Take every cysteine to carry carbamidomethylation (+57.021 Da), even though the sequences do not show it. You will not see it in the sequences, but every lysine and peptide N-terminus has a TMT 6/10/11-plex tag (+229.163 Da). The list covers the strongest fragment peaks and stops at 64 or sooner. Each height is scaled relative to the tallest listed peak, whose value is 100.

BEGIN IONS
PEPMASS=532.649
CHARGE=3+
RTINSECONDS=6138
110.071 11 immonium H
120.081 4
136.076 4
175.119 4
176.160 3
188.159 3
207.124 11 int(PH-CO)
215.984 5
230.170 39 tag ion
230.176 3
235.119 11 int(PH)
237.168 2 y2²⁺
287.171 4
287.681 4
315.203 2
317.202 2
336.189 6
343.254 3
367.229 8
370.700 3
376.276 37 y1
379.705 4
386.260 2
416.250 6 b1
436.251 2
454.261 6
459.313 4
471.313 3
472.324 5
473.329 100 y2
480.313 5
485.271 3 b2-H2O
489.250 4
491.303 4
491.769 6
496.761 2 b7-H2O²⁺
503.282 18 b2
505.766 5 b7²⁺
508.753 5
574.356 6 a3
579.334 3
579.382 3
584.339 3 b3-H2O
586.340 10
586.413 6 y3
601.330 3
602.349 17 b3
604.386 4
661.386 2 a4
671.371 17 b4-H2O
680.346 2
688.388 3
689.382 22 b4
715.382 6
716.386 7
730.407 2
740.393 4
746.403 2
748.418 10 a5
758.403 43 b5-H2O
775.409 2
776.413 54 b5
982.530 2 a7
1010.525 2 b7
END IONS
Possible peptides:
1. WSVSSPHIPK: 0.99
Chemical formula: C69[13C]8H120N16[15N]2O18 | Intensity explained: 73% | Backbone bonds with an ion: 8 of 9 | Precursor neutral mass: 1594.925 Da | Residues the ladder does not order: P6-H7

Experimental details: The sample comes from Sus scrofa domesticus. Conditions of this sample: material: lung tissue; tmt mix: control and hydrogen sulfide inhalation lung samples; fraction: fraction 4. Digestion was done with trypsin. The peptide ions were fragmented by HCD; the mass spectrometer was Orbitrap Fusion Lumos.